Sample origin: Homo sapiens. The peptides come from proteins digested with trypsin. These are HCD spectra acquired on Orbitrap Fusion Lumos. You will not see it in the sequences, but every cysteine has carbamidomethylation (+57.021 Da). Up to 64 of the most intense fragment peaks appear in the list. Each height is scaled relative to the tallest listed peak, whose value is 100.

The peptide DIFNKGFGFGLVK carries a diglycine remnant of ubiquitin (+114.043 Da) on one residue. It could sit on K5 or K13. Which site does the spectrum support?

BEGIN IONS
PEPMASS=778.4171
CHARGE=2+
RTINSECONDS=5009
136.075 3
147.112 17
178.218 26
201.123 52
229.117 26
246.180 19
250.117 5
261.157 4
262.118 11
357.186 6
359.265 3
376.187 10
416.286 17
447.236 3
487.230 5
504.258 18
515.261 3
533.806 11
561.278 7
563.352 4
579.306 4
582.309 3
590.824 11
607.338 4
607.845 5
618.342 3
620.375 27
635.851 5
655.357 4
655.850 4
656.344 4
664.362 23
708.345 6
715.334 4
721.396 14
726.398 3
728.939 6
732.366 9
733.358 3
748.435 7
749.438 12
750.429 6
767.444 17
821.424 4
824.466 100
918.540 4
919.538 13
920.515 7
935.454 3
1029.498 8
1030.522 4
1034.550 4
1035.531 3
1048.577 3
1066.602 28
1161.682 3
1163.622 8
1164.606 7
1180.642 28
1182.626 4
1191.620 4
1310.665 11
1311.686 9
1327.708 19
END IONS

Modified at K5: DIFNK(gg)GFGFGLVK. Checked against y2 at 246.180, y6 at 620.375 and y8 at 824.466: K5 fits, no fit for K13.

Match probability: 99%
Matched peaks: 824.466 y8, 201.123 a2, 1180.642 y10, 1066.602 y9, 620.375 y6, 229.117 b2, 664.362 y11(2+), 246.180 y2, 1327.708 y11, 504.258 internal FNK(gg), 416.286 y4, 767.444 y7, 147.112 y1, 533.806 y9(2+), 590.824 y10(2+), 1310.665 b11, 262.118 internal FN, 376.187 b3, 732.366 b5, 1163.622 y10-NH3, 561.278 internal FNK(gg)G, 357.186 internal NK(gg), 750.429 y7-NH3, 563.352 y5, 655.850 y11-NH3(2+), 715.334 b5-NH3, 261.157 internal IF, 447.236 internal K(gg)GF, 359.265 y3, 582.309 y10-NH3(2+)